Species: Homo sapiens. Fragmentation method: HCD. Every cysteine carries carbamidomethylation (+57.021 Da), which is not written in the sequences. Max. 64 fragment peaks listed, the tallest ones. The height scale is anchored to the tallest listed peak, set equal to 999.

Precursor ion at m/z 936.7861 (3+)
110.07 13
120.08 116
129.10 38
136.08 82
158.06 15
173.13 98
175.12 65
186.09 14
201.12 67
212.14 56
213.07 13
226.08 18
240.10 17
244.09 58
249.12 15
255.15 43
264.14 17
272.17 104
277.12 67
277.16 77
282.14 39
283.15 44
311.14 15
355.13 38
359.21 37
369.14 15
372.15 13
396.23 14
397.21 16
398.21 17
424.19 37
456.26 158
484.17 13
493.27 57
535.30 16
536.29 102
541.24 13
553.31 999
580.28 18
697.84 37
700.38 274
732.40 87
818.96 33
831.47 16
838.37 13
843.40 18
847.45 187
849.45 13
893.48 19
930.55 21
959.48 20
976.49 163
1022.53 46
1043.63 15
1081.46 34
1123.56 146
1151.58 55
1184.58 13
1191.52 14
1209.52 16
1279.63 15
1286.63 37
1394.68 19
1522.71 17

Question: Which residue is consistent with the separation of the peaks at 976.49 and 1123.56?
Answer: The two peaks differ by 147.07; this matches phenylalanine (F), residue mass 147.07.

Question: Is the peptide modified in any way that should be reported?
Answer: Negative.

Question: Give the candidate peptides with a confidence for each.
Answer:
1) SLLSGLHGQEEQDQYFEFFPPSPR [99%]

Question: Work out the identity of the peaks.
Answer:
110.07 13 Imm-H
120.08 116 Imm-F
129.10 38 ?
136.08 82 Imm-Y
158.06 15 ?
173.13 98 a2
175.12 65 y1
186.09 14 int GQ
201.12 67 b2
212.14 56 ?
213.07 13 ?
226.08 18 ?
240.10 17 ?
244.09 58 int QD
249.12 15 int FE-CO
255.15 43 y2-NH3
264.14 17 int PPS-H2O
272.17 104 y2
277.12 67 int FE
277.16 77 y5^2+
282.14 39 int PPS
283.15 44 int YF-CO
311.14 15 int YF
355.13 38 ?
359.21 37 y3
369.14 15 ?
372.15 13 int QDQ
396.23 14 ?
397.21 16 ?
398.21 17 ?
424.19 37 int FEF
456.26 158 y4
484.17 13 ?
493.27 57 ?
535.30 16 y5-H2O
536.29 102 y5-NH3
541.24 13 ?
553.31 999 y5
580.28 18 ?
697.84 37 b13^2+
700.38 274 y6
732.40 87 ?
818.96 33 ?
831.47 16 ?
838.37 13 ?
843.40 18 b15^2+
847.45 187 y7
849.45 13 ?
893.48 19 b9
930.55 21 ?
959.48 20 y8-NH3
976.49 163 y8
1022.53 46 b10
1043.63 15 ?
1081.46 34 ?
1123.56 146 y9
1151.58 55 b11
1184.58 13 ?
1191.52 14 ?
1209.52 16 ?
1279.63 15 b12
1286.63 37 y10
1394.68 19 b13
1522.71 17 b14

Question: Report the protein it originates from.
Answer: Beta-1,4-glucuronyltransferase 1 (B4GAT1, O43505), residues 31 to 54.

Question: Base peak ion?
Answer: The peak at m/z 553.31 comes from y5, that is, the last 5 residues (PPSPR), charge 1+.

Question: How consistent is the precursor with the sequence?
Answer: From the calculated m/z, 936.7803, an error of +6.2 ppm follows.